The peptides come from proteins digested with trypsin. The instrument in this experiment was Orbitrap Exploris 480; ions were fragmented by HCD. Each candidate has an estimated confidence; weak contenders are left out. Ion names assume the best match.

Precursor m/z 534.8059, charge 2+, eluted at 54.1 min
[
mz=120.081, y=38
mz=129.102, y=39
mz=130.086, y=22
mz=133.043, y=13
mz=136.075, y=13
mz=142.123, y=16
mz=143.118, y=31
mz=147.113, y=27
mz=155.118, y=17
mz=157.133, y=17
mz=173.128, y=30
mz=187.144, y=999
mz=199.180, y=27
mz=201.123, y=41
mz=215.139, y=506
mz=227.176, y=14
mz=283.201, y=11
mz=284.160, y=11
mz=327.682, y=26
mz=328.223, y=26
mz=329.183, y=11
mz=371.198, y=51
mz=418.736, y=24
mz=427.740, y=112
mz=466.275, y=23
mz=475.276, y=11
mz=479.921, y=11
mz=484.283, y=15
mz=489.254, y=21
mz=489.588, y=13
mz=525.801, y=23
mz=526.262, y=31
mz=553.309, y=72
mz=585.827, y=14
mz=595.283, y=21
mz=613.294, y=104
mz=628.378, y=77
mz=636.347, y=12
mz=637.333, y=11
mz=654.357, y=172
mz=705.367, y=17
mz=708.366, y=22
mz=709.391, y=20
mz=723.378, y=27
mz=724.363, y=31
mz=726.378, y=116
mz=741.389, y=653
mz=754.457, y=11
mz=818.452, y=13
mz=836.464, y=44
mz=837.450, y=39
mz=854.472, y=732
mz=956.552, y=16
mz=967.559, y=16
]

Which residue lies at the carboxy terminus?
It is lysine (K).

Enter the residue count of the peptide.
The peptide has 9 residues.

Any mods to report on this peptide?
No, none to report.

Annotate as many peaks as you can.
* 147.113 = y1
* 466.275 = y3
* 553.309 = y4
* 654.357 = y5
* 327.682 = y5 2+
* 741.389 = y6
* 371.198 = y6 2+
* 854.472 = y7
* 427.740 = y7 2+
* 967.559 = y8
* 484.283 = y8 2+
* 215.139 = b2
* 328.223 = b3
* 129.102 = y1-H2O
* 130.086 = y1-NH3
* 636.347 = y5-H2O
* 637.333 = y5-NH3
* 723.378 = y6-H2O
* 724.363 = y6-NH3
* 836.464 = y7-H2O
* 837.450 = y7-NH3
* 418.736 = y7-H2O 2+
* 475.276 = y8-H2O 2+
* 187.144 = a2
* 525.801 = prec-H2O 2+
* 173.128 = int(LS-CO)
* 199.180 = int(LL-CO)
* 201.123 = int(LS)
* 227.176 = int(LL)
* 136.075 = immonium Y

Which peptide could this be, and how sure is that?
TLLSTSYRK
Probability correct: 0.99

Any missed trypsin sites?
Missed sites: 1, after R8.

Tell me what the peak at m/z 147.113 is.
At m/z 147.113: y1, corresponding to the last residue (K), charge 1+.

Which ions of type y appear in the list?
y1, y3, y4, y5, y6, y7 and y8.